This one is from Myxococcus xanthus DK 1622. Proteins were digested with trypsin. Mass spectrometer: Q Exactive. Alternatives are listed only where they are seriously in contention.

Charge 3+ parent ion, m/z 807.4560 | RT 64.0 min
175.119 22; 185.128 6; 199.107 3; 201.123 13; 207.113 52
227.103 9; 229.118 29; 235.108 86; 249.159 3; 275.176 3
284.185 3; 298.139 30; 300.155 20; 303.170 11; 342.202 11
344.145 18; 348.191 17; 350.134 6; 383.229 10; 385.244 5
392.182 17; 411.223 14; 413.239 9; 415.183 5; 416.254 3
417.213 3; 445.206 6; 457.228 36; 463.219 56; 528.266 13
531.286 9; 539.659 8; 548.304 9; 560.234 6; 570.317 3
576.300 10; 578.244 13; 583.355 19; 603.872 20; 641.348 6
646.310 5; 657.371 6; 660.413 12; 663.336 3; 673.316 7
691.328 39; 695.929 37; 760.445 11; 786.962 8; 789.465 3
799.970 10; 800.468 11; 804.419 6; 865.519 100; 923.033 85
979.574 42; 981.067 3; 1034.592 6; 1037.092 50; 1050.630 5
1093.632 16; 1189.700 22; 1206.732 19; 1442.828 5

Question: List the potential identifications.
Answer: YALDLDIPEALPTVVARPPTLR
Estimated confidence: near certain, 99%

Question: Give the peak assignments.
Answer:
mz,ion
175.119,y1
583.355,y5
1206.732,y11
603.872,y11²⁺
660.413,y12²⁺
695.929,y13²⁺
760.445,y14²⁺
865.519,y16²⁺
923.033,y17²⁺
979.574,y18²⁺
1037.092,y19²⁺
1093.632,y20²⁺
235.108,b2
348.191,b3
463.219,b4
576.300,b5
691.328,b6
804.419,b7
1189.700,y11-NH3
799.970,y15-H2O²⁺
800.468,y15-NH3²⁺
445.206,b4-H2O
673.316,b6-H2O
207.113,a2
548.304,a5
663.336,a6
185.128,internal-AL
199.107,internal-PT
201.123,internal-TV
227.103,internal-PE
229.118,internal-LD
298.139,internal-PEA
300.155,internal-ALD
342.202,internal-LDL
344.145,internal-DLD
383.229,internal-ALPT
411.223,internal-IPEA
413.239,internal-ALDL
457.228,internal-LDLD

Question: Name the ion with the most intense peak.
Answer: The peak at m/z 865.519 comes from y16²⁺, that is, the last 16 residues (IPEALPTVVARPPTLR), charge 2+.

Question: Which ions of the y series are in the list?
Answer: y1, y5, y11, y12, y13, y14, y16, y17, y18, y19 and y20.

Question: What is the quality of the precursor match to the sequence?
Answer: The error is -0.5 ppm relative to the theoretical m/z of 807.4564.

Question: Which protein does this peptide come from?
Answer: Xanthine dehydrogenase family protein molybdopterin-binding subunit (HNV28_02390, A0A7Y4MPC0), residues 219 to 240.